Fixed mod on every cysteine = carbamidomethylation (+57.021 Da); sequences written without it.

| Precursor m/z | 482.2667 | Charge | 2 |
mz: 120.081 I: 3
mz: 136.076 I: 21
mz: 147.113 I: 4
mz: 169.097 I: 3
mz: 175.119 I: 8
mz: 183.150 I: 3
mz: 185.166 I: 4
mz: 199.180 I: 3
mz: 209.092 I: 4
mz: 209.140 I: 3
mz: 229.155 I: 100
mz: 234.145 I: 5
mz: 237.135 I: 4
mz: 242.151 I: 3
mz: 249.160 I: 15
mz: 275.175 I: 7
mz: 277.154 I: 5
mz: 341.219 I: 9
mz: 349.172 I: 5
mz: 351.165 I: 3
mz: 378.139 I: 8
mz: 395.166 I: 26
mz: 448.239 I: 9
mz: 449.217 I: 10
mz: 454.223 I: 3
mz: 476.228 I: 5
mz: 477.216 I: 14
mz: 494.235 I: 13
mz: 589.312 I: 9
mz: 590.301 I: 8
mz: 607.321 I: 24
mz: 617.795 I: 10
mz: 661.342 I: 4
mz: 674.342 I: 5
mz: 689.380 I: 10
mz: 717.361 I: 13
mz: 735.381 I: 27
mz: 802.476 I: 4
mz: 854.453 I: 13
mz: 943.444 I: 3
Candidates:
* QEHVLQPL | 95%
PTMs: none
Formula: C43H70N12O13
Precursor error: +0.3 ppm
Cleavage: one end was not made by the enzyme
Residues the ladder does not order: Q1-H3, P7-L8
Matched peaks: y2 at 229.155 | b6 at 735.381 | b3 at 395.166 | b5 at 607.321 | b4-NH3 at 477.216 | b4 at 494.235 | b6-H2O at 717.361 | b5-H2O at 589.312 | internal VLQ at 341.219 | b5-NH3 at 590.301 | b3-NH3 at 378.139 | b4-H2O at 476.228 | internal HV at 237.135 | internal LQ at 242.151 | internal HV-CO at 209.140

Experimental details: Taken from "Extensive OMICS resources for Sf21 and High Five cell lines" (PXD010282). The study covers Spodoptera frugiperda and Trichoplusia ni. The sample: strain: High Five; material: cells; extract: tryptic peptides, high pH reversed-phase prefractionated; method: MaxQuant Andromeda peak list, HCD FTMS. Proteins were proteolysed with trypsin. Where isotope peaks gave a fragment's charge, it was converted to its singly charged m/z.